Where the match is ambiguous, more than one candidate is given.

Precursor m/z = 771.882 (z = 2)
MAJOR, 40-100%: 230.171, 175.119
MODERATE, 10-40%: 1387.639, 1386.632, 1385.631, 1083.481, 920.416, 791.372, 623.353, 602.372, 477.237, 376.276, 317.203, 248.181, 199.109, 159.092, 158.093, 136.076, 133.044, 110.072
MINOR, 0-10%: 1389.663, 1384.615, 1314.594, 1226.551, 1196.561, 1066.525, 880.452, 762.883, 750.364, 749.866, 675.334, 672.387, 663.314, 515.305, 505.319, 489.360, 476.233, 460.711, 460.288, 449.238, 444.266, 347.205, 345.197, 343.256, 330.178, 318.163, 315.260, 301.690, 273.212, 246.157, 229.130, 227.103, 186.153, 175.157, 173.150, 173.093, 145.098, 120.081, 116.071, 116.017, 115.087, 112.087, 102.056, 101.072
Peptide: [TMT6plex]-SC[Carbamidomethyl]WQEYLTAR
Estimated confidence: almost certain
Explained intensity: 55%; Bonds covered: 9 of 9; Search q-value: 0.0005; Protein's organism: Oreochromis niloticus; Precursor neutral mass: 1541.749 Da; Order taken from the database: none
Matched peaks: 175.119 = y1, 246.157 = y2, 347.205 = y3, 460.288 = y4, 623.353 = y5, 880.452 = y7, 1066.525 = y8, 317.203 = b1, 477.237 = b2, 663.314 = b3, 791.372 = b4, 920.416 = b5, 1083.481 = b6, 1196.561 = b7, 158.093 = y1-NH3, 229.130 = y2-NH3, 330.178 = y3-NH3, 449.238 = a2, 762.883 = p-H2O++, 101.072 = immonium Q, 102.056 = immonium E, 112.087 = immonium R-NH3, 133.044 = immonium C(cam), 136.076 = immonium Y, 159.092 = immonium W, 230.171 = tag ion

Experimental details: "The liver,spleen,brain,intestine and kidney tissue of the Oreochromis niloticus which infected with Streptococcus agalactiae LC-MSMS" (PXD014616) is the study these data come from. Organism: Oreochromis niloticus niloticus. Sample details: fraction: 5. Proteins were proteolysed with trypsin. The measurements used Q Exactive as the mass spectrometer and HCD for fragmentation.